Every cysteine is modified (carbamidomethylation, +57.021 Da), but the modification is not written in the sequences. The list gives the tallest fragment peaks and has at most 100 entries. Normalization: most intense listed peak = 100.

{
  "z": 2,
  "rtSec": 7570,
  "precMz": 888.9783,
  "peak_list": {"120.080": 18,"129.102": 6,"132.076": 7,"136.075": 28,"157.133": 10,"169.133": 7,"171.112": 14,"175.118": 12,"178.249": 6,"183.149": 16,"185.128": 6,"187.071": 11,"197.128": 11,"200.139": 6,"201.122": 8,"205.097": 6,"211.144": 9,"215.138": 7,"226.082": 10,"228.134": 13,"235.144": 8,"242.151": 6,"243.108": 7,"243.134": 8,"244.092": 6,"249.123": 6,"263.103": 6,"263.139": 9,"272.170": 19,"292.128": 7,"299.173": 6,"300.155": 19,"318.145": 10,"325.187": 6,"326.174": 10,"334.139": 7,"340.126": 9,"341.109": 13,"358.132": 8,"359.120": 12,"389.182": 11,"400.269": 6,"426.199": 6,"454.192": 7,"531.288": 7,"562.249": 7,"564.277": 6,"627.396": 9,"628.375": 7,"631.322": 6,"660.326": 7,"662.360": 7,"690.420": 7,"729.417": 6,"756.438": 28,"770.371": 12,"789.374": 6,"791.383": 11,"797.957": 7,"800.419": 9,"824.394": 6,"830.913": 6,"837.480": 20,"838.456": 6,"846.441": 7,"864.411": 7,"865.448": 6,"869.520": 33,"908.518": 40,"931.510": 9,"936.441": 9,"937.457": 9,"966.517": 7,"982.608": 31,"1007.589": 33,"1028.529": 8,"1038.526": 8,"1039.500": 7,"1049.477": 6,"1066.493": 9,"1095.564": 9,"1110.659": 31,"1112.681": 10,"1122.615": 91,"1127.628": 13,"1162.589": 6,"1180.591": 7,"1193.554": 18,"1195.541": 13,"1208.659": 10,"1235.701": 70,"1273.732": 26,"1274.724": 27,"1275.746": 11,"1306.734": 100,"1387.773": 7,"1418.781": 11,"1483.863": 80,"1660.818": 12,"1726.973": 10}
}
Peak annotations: [(175.12, "y1 +R"), (690.42, "y6"), (837.48, "y7 +F"), (908.52, "y8 +A"), (1007.59, "y9 +V"), (1122.62, "y10 +D"), (1235.70, "y11 +I"), (1306.73, "y12 +A"), (244.09, "b2 +EN"), (358.13, "b3 +N"), (770.37, "b7"), (226.08, "b2-H2O"), (340.13, "b3-H2O"), (341.11, "b3-NH3"), (454.19, "b4-NH3"), (299.17, "int(NIA)"), (120.08, "imm. F")]
Assignment: ENNIAIDVAFTSLLTR (confidence 99%)
Chemical formula: C78H129N21O26; Precursor mass error: +0.2 ppm; Matched intensity: 33%; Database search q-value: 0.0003; Protein match: 2,3-bisphosphoglycerate-dependent phosphoglycerate mutase (gpmA, P65708); Protein positions: 45-60; Taxon: Staphylococcus aureus; Observed mass: 1775.942 Da; Order not fixed by the main ion series: E1-N2, T11-T15
Apparently also in the isolation window: IGEFDYVLNQPLYQLIEQVKPR (3+), giving b2 171.11, y2 272.17, b3 300.16, y3 400.27, b5 562.25, y5 627.40, y6 756.44, y7 869.52, y8 982.61, y9 1110.66, y10 1273.73, y12 1483.86

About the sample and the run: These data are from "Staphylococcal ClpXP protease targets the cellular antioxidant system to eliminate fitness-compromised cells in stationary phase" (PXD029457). The origin of the sample is Staphylococcus aureus. The digest was prepared with trypsin. The instrument in this experiment was Orbitrap Fusion Lumos.